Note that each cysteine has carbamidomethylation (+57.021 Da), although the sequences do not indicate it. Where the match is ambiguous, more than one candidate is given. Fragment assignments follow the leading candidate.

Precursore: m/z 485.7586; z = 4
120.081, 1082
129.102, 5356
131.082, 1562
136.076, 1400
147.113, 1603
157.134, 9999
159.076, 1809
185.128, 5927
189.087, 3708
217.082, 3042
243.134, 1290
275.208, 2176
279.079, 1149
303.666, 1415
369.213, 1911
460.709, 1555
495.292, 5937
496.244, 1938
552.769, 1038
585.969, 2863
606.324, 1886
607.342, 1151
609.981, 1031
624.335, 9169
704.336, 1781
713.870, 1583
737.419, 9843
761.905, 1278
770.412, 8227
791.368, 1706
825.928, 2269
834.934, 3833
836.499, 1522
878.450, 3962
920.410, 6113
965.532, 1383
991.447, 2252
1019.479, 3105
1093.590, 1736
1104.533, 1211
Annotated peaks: y(1)-H2O = 129.102 | internal AS-CO = 131.082 | imm Y = 136.076 | y(1) = 147.113 | a(2) = 157.134 | internal AS = 159.076 | b(2) = 185.128 | internal SE-CO = 189.087 | internal SE = 217.082 | internal EL = 243.134 | y(2) = 275.208 | y(5)-H2O^2 = 303.666 | y(6)^2 = 369.213 | y(4) = 495.292 | b(10)^2 = 552.769 | y(15)^3 = 585.969 | y(5)-H2O = 606.324 | y(5) = 624.335 | y(12)^2 = 713.870 | y(6) = 737.419 | y(13)-NH3^2 = 761.905 | y(13)^2 = 770.412 | y(14)-H2O^2 = 825.928 | y(14)^2 = 834.934 | y(15)^2 = 878.450 | y(8) = 965.532 | y(9) = 1093.590 | b(10) = 1104.533
Top hit: LASELN[Ammonia-loss]HVQEVLEGYKK
Match probability: 60%
Competing matches: LASELNHVQ[Ammonia-loss]EVLEGYKK, 10%; none of these, 30%
Neutral mass: 1939.005 Da

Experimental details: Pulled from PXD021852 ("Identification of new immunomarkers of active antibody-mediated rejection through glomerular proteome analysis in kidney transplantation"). Organism: Homo sapiens. The enzyme used for digestion was trypsin. The instrument in this experiment was Orbitrap Fusion Lumos.